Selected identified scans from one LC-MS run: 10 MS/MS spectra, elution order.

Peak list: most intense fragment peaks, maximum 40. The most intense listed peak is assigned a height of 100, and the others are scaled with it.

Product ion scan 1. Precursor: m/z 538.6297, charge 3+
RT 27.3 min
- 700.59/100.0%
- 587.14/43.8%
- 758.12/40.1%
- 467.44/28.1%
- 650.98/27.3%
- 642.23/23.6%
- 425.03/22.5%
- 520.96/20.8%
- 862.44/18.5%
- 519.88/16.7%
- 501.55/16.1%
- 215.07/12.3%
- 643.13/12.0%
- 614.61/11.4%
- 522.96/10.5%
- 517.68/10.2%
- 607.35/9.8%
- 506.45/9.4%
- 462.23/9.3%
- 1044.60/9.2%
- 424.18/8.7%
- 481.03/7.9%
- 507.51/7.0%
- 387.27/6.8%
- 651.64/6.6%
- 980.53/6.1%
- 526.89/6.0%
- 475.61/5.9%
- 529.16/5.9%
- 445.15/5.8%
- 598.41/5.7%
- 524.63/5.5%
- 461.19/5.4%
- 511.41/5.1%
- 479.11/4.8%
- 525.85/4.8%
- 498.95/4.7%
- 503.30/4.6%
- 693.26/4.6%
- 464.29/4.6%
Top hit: VDVQKPADM[Oxidation]LNIVR
P(correct): 0.99
Molecular formula: C69H120N20O22S | Precursor mass error: +4.1 ppm | From protein: Kinesin-like protein, putative (Tb11.01.2530, Q383K3) | Residues: 205-218 | Order not fixed by the main ion series: P6-L10, I12-R14
Labelled peaks: y12++ = 700.59, y10++ = 587.14, y13++ = 758.12, y12+++ = 467.44, y11++ = 650.98, y4 = 501.55, b2 = 215.07, b11++ or y5 = 614.61, y9++ = 522.96, y9 = 1044.60, b4-H2O = 424.18, y3 = 387.27

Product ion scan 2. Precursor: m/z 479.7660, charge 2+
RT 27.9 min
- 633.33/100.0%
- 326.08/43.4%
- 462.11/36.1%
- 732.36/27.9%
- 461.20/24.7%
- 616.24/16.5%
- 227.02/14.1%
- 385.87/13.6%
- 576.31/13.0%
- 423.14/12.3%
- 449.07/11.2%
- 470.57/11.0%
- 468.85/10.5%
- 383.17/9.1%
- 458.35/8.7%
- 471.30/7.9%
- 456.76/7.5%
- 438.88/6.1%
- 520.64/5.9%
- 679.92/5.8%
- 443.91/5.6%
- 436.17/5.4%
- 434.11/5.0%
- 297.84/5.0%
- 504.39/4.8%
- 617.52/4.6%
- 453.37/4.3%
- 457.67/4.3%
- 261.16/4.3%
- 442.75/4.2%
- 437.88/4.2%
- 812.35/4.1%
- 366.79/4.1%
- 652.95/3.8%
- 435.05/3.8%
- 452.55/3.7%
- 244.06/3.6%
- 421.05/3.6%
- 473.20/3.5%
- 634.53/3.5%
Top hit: [Acetyl]-AIVGDSLNK
P(correct): 0.99
Molecular formula: C41H71N11O15 | Precursor mass error: +4.5 ppm | From protein: Cyclophilin type peptidyl-prolyl cis-trans isomerase, putative (Tb09.160.2070, Q38FI6) | Residues: 2-10 | Order not fixed by the main ion series: S6-L7
Labelled peaks: y6 = 633.33, b3 = 326.08, y7 = 732.36, y4 = 461.20, y6-NH3 = 616.24, b2 = 227.02, y5 = 576.31, y8++ = 423.14, p-H2O++ = 470.57, b4 = 383.17, y2 = 261.16, b8 = 812.35, y7++ = 366.79, y2-NH3 = 244.06

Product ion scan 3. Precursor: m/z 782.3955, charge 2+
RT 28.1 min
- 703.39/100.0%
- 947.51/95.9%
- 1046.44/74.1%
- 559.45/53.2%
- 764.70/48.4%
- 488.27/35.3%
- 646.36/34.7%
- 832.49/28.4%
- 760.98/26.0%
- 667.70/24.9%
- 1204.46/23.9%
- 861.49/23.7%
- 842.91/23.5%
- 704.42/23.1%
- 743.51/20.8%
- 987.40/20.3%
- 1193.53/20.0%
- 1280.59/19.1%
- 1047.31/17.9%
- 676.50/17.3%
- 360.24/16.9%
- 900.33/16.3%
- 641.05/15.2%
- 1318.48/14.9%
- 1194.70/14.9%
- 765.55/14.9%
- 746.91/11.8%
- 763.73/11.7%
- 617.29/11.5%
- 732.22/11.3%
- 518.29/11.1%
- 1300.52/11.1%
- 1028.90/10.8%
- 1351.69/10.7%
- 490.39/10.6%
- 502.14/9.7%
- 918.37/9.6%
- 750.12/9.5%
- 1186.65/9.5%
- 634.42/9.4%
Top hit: VLASFVDEGSAQNAR
P(correct): 0.99
Molecular formula: C66H106N20O24 | Precursor mass error: +4.8 ppm | From protein: Uncharacterized protein (Tb09.160.0910, Q38FU7) | Residues: 241-255 | Order not fixed by the main ion series: V1-L2, A14-R15
Labelled peaks: y7 = 703.39, y9 = 947.51, y10 = 1046.44, y5 = 559.45, y4 = 488.27, y6 = 646.36, y8 = 832.49, b12 = 1204.46, b8 = 861.49, y7 M+1 = 704.42, b10-H2O = 987.40, y11 = 1193.53, y12 = 1280.59, y10 M+1 = 1047.31, y13++ = 676.50, y3 = 360.24, y12++ = 641.05, b13 = 1318.48, y11 M+1 = 1194.70, b6 = 617.29, b5 = 518.29, b13-H2O = 1300.52, y13 = 1351.69, a5 = 490.39, b9 = 918.37, b12-H2O = 1186.65

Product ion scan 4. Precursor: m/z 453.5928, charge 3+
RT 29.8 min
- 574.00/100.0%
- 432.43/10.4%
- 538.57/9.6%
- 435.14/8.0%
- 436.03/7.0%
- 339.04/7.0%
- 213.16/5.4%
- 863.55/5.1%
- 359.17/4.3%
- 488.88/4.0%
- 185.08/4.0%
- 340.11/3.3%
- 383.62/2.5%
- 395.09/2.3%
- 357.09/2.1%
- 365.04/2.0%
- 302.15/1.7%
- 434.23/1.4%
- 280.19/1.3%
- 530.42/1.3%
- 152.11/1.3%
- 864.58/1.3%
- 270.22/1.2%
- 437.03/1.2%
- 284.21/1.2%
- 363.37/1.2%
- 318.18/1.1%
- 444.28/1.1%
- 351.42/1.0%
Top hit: VIAVIPHYGYAR
P(correct): 0.90
Molecular formula: C65H99N17O15 | Precursor mass error: +4.3 ppm | From protein: ribose-phosphate diphosphokinase (Tb10.6k15.0970, Q38A32) | Residues: 105-116 | Order not fixed by the main ion series: V1-I2, P6-R12
Labelled peaks: y10++ = 574.00, y7++ = 432.43, y9++ = 538.57, b2 = 213.16, y7 = 863.55, y8++ = 488.88, a2 = 185.08, y7 M+1 = 864.58

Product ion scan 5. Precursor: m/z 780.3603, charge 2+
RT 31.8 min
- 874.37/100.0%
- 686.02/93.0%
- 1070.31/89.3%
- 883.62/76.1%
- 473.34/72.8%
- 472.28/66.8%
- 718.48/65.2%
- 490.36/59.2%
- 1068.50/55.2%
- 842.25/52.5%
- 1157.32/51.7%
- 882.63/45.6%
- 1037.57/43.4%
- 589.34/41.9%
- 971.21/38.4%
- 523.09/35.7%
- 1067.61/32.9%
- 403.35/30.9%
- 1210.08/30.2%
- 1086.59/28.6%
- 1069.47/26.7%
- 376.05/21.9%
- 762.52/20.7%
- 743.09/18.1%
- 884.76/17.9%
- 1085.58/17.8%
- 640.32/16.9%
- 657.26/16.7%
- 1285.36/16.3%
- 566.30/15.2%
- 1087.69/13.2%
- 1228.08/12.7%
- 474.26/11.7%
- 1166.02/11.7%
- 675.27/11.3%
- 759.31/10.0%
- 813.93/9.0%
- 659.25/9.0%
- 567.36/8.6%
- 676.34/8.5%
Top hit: [Acetyl]-M[Oxidation]EGFYGVEVSAGQK
P(correct): 0.99
Molecular formula: C68H102N16O24S | Precursor mass error: +5.6 ppm | From protein: Nucleolar RNA-binding protein (Tb08.12O16.330, Q57YF5) | Residues: 1-14 | Order not fixed by the main ion series: M1-G3, A11-G12, Q13-K14
Labelled peaks: y9 = 874.37, b5 or y13++ = 686.02, b9 = 1070.31, y7 = 718.48, y5 = 490.36, b7 = 842.25, b10 = 1157.32, y10 = 1037.57, y6 = 589.34, b8 = 971.21, b4 = 523.09, y4 = 403.35, b3 = 376.05, b6 = 743.09, b12 = 1285.36

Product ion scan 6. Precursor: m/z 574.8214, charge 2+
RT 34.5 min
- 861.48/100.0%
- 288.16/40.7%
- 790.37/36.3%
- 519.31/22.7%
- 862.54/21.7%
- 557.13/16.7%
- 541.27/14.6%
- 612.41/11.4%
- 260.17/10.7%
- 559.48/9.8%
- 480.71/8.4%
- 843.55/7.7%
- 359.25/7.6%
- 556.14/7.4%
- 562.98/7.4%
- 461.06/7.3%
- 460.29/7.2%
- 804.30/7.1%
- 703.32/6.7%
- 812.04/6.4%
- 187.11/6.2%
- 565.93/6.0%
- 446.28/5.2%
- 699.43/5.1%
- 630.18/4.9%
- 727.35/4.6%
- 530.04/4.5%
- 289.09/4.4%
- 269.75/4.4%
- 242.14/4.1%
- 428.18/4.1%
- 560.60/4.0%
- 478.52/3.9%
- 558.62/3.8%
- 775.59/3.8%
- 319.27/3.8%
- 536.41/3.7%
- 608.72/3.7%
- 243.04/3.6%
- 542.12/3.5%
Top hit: TWASLASIATK
P(correct): 0.99
Molecular formula: C52H85N13O16 | Precursor mass error: +3.9 ppm | From protein: RNA-binding protein (Tb06.26G9.840, Q587B0) | Residues: 208-218 | Order not fixed by the main ion series: T1-W2, S7-I8, A9-K11
Labelled peaks: y9 = 861.48, b2 = 288.16, y8 = 790.37, y5 = 519.31, y9 M+1 = 862.54, b5-H2O = 541.27, b6-H2O = 612.41, a2 = 260.17, b5 = 559.48, y9-H2O = 843.55, b3 = 359.25, y7 = 703.32, p-H2O++ = 565.93, b4 = 446.28, b7-H2O = 699.43, b6 = 630.18, b4-H2O = 428.18, b5 M+1 = 560.60, y3 = 319.27, b5-H2O M+1 = 542.12

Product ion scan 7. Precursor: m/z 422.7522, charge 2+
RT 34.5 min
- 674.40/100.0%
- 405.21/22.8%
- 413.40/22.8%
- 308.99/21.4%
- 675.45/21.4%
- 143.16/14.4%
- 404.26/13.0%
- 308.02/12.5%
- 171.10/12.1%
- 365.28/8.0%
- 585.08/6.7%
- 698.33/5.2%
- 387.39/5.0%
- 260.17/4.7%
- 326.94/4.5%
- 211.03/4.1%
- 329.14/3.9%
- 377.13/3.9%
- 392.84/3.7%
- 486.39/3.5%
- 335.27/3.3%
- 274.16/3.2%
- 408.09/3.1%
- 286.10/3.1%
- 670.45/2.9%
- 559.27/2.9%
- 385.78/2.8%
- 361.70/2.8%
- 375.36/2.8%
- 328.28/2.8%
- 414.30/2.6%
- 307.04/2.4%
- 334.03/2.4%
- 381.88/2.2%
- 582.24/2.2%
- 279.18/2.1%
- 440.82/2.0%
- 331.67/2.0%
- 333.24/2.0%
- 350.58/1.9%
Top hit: AVDWLLK
P(correct): 0.95
Molecular formula: C41H65N9O10 | Precursor mass error: +5.2 ppm | Order not fixed by the main ion series: A1-V2, W4-L5
Labelled peaks: y5 = 674.40, y5 M+1 = 675.45, a2 = 143.16, b2 = 171.10, b6 = 698.33, y2 = 260.17, b3 = 286.10, y4 = 559.27

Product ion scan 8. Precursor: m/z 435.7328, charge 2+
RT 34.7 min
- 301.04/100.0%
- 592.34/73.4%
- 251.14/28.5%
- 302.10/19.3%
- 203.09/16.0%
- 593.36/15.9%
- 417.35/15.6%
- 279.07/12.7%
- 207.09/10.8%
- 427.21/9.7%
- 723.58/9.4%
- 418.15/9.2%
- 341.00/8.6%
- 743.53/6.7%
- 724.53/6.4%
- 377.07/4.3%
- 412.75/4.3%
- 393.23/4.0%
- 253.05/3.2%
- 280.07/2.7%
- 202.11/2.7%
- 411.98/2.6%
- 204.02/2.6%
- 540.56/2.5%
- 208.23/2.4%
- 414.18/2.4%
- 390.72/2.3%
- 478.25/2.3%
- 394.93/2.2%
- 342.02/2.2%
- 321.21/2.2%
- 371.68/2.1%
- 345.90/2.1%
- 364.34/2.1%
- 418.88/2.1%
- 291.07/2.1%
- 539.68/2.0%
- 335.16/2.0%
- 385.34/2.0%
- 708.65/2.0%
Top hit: FMNIFAK
P(correct): 0.90
Molecular formula: C42H63N9O9S | Precursor mass error: +4.7 ppm | From protein: DNA sliding clamp PCNA (Tb09.160.3710, Q38F34) | Residues: 244-250 | Order not fixed by the main ion series: I4-K7
Labelled peaks: y5 = 592.34, a2 = 251.14, y5 M+1 = 593.36, b2 = 279.07, y6 = 723.58, b3 = 393.23

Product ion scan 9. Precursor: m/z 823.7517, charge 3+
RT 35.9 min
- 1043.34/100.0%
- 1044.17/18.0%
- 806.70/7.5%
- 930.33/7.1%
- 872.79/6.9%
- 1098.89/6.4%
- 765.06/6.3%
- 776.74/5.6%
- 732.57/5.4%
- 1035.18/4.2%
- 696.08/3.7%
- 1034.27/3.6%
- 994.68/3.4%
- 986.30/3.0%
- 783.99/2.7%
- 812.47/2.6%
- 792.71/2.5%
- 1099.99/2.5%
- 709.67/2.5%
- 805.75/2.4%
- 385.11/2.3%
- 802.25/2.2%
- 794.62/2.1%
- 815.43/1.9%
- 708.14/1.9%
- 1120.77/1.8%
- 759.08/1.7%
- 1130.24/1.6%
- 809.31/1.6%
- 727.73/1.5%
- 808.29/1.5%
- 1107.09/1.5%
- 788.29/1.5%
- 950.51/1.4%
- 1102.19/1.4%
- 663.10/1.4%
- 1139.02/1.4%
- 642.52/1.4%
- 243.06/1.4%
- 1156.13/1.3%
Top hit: AANQPEDNC[Carbamidomethyl]GIEVVDLVELQKK
P(correct): 0.90
Molecular formula: C104H173N29O38S | Precursor mass error: +4.7 ppm | From protein: Amidinotransferase (Tb04.2L9.440, Q581V1) | Residues: 131-152 | Order not fixed by the main ion series: A1-Q4, N8-K22
Labelled peaks: y18++ = 1043.34, y16++ = 930.33, y15++ = 872.79, y17++ = 994.68, b4 = 385.11

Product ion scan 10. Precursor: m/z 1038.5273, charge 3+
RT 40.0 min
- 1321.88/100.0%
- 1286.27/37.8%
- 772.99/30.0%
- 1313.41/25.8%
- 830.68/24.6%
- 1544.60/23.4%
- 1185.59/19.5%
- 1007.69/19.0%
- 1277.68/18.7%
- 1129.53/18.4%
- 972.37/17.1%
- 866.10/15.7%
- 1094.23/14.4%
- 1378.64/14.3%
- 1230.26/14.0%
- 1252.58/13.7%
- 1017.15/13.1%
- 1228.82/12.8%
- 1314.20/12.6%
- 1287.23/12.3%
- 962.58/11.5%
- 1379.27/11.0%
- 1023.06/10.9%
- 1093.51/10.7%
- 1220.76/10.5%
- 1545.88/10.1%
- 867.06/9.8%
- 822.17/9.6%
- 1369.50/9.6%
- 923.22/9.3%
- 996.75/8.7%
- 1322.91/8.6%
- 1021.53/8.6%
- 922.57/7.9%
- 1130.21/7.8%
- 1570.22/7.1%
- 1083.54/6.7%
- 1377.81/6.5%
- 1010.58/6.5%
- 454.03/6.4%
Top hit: TGSLIANSLAATAVLADPSNSAHEVAAGEYGR
P(correct): 0.90
Molecular formula: C132H213N39O48 | Precursor mass error: +5.6 ppm | From protein: Farnesyl pyrophosphate synthetase, putative (Tb09.160.4300, Q38EX7) | Residues: 210-241 | Order not fixed by the main ion series: T1-L4, N7-S8, A11-T12, P18-R32
Labelled peaks: y27++ = 1321.88, y26++ = 1286.27, y15++ = 772.99, y16++ = 830.68, y15 = 1544.60, y24++ = 1185.59, y20++ = 1007.69, y23++ = 1129.53, y19++ = 972.37, y17++ = 866.10, y28++ = 1378.64, b14-H2O = 1252.58, y22++ = 1093.51, y8 or y16-NH3++ = 822.17, y18++ = 922.57, b12-NH3 = 1083.54

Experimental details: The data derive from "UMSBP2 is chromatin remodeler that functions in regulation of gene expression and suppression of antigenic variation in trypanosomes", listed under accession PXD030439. Sample organism: Trypanosoma brucei. The study examines whether the Trypanosoma brucei zinc-finger protein UMSBP2 acts as a chromatin remodeler. Proteins binding UMSBP2 were captured from cell lysate on an affinity column carrying UMSBP2, eluted with high salt, separated by SDS-PAGE, and gel bands were identified by LC-MS/MS. The sample: material: cell lysate; treatment: affinity pull-down with TbUMSBP2 bait; extract: high-salt eluate, SDS-PAGE gel band, tryptic digest. The protease here was trypsin. Tandem mass spectra were obtained on LTQ Orbitrap by means of CID fragmentation. Fragments were measured at unit resolution, so match them within 0.5 m/z.